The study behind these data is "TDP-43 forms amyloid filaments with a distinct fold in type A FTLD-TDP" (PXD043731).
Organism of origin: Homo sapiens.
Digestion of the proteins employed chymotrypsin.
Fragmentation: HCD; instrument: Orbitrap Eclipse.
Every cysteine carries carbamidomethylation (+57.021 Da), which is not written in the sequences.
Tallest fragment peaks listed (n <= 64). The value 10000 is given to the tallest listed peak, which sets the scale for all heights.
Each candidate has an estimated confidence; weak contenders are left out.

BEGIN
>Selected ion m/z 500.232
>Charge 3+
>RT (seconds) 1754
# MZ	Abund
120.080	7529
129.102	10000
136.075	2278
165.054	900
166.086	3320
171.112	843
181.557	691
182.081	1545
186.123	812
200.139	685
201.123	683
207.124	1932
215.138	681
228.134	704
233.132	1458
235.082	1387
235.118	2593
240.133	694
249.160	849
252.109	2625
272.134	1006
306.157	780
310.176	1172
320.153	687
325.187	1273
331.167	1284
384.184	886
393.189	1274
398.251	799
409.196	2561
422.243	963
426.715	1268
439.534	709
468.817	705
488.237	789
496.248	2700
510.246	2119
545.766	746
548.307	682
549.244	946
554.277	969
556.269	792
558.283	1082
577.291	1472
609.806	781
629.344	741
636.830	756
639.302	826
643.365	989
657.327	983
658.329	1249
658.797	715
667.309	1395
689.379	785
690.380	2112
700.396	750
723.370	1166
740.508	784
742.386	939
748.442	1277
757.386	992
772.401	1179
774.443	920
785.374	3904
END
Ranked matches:
1) DRHFTQPHAQDF (near certain, 99%)
Modifications: none; Molecular formula: C66H91N21O20; Calculated mass: 1497.6749 Da; Intensity explained: 32%; Bond coverage: 7 of 11; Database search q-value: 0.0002; From protein: Malonate--CoA ligase ACSF3, mitochondrial (ACSF3, Q4G176); Protein positions: 305-316; Taxon: Homo sapiens; Residues whose order the peaks leave open: D1-R2, T5-Q6, P7-H8, Q10-D11
Fragment assignments:
- 166.09: y1
- 272.13: b2
- 409.20: b3
- 556.27: b4
- 785.37: b6
- 393.19: b6(2+)
- 510.25: b8(2+)
- 545.77: b9(2+)
- 667.31: b11(2+)
- 639.30: b5-H2O
- 320.15: b5-H2O(2+)
- 384.18: b6-H2O(2+)
- 658.80: b11-NH3(2+)
- 306.16: int. PHA
- 549.24: int. PHAQD
- 120.08: Imm-F